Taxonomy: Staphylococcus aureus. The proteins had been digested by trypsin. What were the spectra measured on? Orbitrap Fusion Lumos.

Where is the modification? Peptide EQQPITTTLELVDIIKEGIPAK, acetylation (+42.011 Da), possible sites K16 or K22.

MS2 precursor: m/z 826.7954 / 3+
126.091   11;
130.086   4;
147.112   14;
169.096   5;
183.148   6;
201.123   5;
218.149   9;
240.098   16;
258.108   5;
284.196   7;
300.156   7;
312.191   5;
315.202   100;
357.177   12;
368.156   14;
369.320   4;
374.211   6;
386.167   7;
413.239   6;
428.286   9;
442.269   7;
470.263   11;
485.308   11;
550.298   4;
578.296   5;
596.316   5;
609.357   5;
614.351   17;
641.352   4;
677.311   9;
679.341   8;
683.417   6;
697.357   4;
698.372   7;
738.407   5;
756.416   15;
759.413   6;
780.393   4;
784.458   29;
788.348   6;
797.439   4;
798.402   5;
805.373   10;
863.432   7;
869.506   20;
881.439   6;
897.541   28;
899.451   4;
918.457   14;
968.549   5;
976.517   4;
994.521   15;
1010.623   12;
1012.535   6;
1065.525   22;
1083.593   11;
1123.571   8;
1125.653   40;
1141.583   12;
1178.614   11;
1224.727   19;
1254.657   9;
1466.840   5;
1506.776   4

Looking at y1 at 147.112, y3 at 315.202 and y6 at 614.351, the match is with K16, not with K22. Position of the modification: K16. Written out: EQQPITTTLELVDIIK(ac)EGIPAK.

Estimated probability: 0.90
Peak annotations: y3 = 315.20 | y10 = 1125.65 | y7 = 784.46 | y8 = 897.54 | y11 = 1224.73 | y6 = 614.35 | b2-H2O = 240.10 | b9-H2O = 994.52 | b3-H2O = 368.16 | y1 = 147.11 | b10 = 1141.58 | int K(ac)EG = 357.18 | y9 = 1010.62 | y5 = 485.31 | int IK(ac)EG = 470.26 | imm(K(ac)-NH3) = 126.09 | y2 = 218.15 | y4 = 428.29 | b11 = 1254.66 | b6-H2O = 679.34 | b10-H2O = 1123.57 | b3 = 386.17 | int K(ac)E = 300.16 | int IK(ac) = 284.20 | b8-H2O = 881.44 | int IK(ac)E = 413.24 | b9 = 1012.54 | y13 = 1466.84 | b2 = 258.11 | int PA = 169.10 | int PIT = 312.19 | y2-NH3 = 201.12 | b7 = 798.40 | b5-H2O = 578.30 | b6 = 697.36 | b8 = 899.45 | y1-NH3 = 130.09 | b7-H2O = 780.39